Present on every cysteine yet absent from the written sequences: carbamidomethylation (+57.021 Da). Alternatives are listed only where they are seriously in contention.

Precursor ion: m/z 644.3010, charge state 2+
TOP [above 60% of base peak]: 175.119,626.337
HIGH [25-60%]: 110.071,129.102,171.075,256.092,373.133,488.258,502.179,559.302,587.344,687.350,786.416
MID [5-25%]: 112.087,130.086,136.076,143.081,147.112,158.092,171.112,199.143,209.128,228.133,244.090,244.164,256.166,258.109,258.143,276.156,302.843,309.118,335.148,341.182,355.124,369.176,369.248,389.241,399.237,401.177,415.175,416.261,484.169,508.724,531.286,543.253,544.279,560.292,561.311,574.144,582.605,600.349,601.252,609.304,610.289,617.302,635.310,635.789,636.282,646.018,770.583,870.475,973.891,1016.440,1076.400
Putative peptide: (+26)-SGSDEVQAGQQR
Estimated probability: 85%
Not ruled out: something unlisted 15%
Mods: an acetaldehyde adduct on the N-terminus; Error: +1.8 ppm; Share of listed intensity explained: 40%; Protein: Complement C3 (C3, P01027); Protein's organism: Mus musculus; Precursor neutral mass: 1286.587 Da
Identified fragments: 112.087 = imm. R-NH3; 143.081 = a2; 158.092 = y1-NH3; 171.075 = b2; 175.119 = y1; 258.109 = b3; 355.124 = b4-H2O; 373.133 = b4; 484.169 = b5-H2O; 488.258 = y4; 502.179 = b5; 559.302 = y5; 601.252 = b6; 635.789 = prec-NH3²⁺; 687.350 = y6; 786.416 = y7

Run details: The sample derives from Mus musculus. Experimental condition: strain: C57BL/6; material: jejunum enterocytes. Digestion was done with trypsin. Fragmentation mode: HCD.